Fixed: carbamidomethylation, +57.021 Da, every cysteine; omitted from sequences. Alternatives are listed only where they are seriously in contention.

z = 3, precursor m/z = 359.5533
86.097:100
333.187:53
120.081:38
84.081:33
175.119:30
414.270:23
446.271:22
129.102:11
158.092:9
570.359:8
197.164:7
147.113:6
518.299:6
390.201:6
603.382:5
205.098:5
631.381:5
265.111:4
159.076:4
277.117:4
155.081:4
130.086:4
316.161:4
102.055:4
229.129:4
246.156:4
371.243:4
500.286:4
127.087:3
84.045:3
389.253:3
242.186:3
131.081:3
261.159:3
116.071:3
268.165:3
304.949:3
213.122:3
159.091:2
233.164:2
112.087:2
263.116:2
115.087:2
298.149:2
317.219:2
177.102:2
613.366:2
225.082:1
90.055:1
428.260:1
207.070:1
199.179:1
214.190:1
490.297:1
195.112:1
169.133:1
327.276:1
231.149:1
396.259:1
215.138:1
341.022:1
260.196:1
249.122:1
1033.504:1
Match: KLFEIISAR [very high, 99%]
Modified residues: none; Elemental formula: C50H85N13O13; Error: -0.8 ppm; Explained intensity: 76%; Protein match: Eukaryotic translation initiation factor 3 subunit C (DPMN_006469, A0A9D4MRZ6); Protein's organism: Dreissena polymorpha
Fragment matches:
86.097:100 "L/I immonium"
333.187:53 "y3"
120.081:38 "F immonium"
84.081:33 "K-NH3 immonium"
175.119:30 "y1"
414.270:23 "unknown"
446.271:22 "y4"
129.102:11 "unknown"
158.092:9 "y1-NH3"
570.359:8 "unknown"
197.164:7 "unknown"
147.113:6 "unknown"
518.299:6 "b4"
390.201:6 "internal-LFE"
603.382:5 "a5"
205.098:5 "unknown"
631.381:5 "b5"
265.111:4 "unknown"
159.076:4 "internal-SA"
277.117:4 "internal-FE"
155.081:4 "unknown"
130.086:4 "unknown"
316.161:4 "y3-NH3"
102.055:4 "E immonium"
229.129:4 "y2-NH3"
246.156:4 "y2"
371.243:4 "b3-H2O"
500.286:4 "b4-H2O"
127.087:3 "unknown"
84.045:3 "E-H2O immonium"
389.253:3 "b3"
242.186:3 "b2"
131.081:3 "internal-SA-CO"
261.159:3 "internal-LF"
116.071:3 "unknown"
268.165:3 "unknown"
304.949:3 "unknown"
213.122:3 "unknown"
159.091:2 "unknown"
233.164:2 "internal-LF-CO"
112.087:2 "R-NH3 immonium"
263.116:2 "unknown"
115.087:2 "unknown"
298.149:2 "unknown"
317.219:2 "unknown"
177.102:2 "unknown"
613.366:2 "b5-H2O"
225.082:1 "unknown"
90.055:1 "unknown"
428.260:1 "y4-H2O"
207.070:1 "unknown"
199.179:1 "unknown"
214.190:1 "a2"
490.297:1 "unknown"
195.112:1 "unknown"
169.133:1 "unknown"
327.276:1 "unknown"
231.149:1 "unknown"
396.259:1 "unknown"
215.138:1 "unknown"
341.022:1 "unknown"
260.196:1 "unknown"
249.122:1 "internal-FE-CO"
1033.504:1 "unknown"

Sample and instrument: Derived from Dreissena polymorpha. The protein sample was treated with trypsin for digestion. The instrument was Q Exactive.